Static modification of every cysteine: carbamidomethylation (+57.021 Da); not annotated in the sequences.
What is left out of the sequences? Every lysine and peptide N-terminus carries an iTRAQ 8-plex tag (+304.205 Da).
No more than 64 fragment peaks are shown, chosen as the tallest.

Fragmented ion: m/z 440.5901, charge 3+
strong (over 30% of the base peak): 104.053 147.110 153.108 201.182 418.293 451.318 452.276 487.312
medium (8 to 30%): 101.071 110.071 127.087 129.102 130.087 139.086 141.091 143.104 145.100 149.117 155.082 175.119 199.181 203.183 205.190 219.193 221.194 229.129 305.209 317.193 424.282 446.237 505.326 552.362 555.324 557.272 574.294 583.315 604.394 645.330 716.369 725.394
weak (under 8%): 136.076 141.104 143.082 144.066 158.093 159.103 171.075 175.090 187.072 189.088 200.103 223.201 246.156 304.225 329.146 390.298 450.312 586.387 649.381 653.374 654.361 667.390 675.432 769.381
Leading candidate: LSVAAQEAAR
ID confidence: 0.99
Mass error: -2.0 ppm
Matched intensity: 26%
Cleavages seen: 9 of 9
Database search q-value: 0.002
From protein: Plectin (PLEC, A0A452FMX3)
Taxon: Capra hircus
Order not shown by the fragments: none
Marked peaks: {"101.071": "immonium Q", "158.093": "y1-NH3", "175.119": "y1", "229.129": "y2-NH3", "246.156": "y2", "317.193": "y3", "329.146": "internal-AQE", "390.298": "a1", "418.293": "b1", "446.237": "y4", "487.312": "b2-H2O", "505.326": "b2", "557.272": "y5-NH3", "574.294": "y5", "586.387": "b3-H2O", "604.394": "b3", "645.330": "y6", "675.432": "b4", "716.369": "y7"}

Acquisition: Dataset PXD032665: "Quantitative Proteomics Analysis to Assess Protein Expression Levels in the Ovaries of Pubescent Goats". Organism(s): Capra hircus. Experimental condition: strain: Anhui white goat; material: ovary; itraq mix: prepubertal and pubertal ovaries. Digestion of the proteins employed trypsin. These spectra were measured on Q Exactive HF.